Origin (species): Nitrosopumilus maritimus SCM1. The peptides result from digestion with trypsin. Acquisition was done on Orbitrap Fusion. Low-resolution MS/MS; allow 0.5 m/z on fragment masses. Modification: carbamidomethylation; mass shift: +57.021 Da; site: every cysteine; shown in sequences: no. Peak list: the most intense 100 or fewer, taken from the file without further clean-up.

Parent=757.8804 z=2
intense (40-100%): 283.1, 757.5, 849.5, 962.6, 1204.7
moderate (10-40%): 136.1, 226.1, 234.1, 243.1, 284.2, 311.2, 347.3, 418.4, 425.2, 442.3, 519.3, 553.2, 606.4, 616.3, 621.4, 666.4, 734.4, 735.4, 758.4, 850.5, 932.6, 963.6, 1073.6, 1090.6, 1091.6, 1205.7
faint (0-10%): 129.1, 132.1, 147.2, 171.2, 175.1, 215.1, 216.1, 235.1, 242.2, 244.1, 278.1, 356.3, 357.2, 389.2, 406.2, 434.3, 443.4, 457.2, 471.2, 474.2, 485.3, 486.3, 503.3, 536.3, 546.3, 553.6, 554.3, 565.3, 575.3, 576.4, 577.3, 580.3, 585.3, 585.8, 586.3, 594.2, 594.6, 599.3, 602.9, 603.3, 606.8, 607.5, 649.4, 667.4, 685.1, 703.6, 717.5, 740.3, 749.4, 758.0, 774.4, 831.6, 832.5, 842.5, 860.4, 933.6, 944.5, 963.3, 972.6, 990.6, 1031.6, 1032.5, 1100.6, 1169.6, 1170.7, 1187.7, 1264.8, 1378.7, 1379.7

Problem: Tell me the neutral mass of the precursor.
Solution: Result 1513.746 Da; calc: (m/z − 1.00728) × 2.

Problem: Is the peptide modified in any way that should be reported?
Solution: None.

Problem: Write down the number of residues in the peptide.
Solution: Peptide length = 13 residues.

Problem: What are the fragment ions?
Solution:
- 129.1: y(1)-H2O
- 136.1: imm Y
- 147.2: y(1)
- 234.1: y(2)
- 283.1: a(2)
- 311.2: b(2)
- 347.3: y(3)
- 418.4: y(4)
- 425.2: b(3)
- 519.3: y(5)
- 536.3: b(4)-NH3
- 553.2: b(4)
- 602.9: y(11)(2+)
- 606.4: y(6)
- 649.4: b(5)-NH3
- 666.4: b(5)
- 667.4: b(5) M+1
- 717.5: y(7)-NH3
- 734.4: y(7)
- 735.4: y(7) M+1
- 832.5: y(8)-NH3
- 849.5: y(8)
- 850.5: y(8) M+1
- 944.5: y(9)-H2O
- 962.6: y(9)
- 1073.6: y(10)-NH3
- 1090.6: y(10)
- 1091.6: y(10) M+1
- 1204.7: y(11)
- 1205.7: y(11) M+1

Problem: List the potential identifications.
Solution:
  FYNQIDQSTAISK 99%

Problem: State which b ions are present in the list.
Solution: b2, b3, b4 and b5.

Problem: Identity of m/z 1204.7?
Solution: The ion y(11) gives the peak at m/z 1204.7; it corresponds to the last 11 residues (NQIDQSTAISK), charge 1+.

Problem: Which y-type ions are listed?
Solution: y1, y2, y3, y4, y5, y6, y7, y8, y9, y10 and y11.

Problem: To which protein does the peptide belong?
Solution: histidine kinase (Nmar_1046, A9A3L0), residues 410 to 422.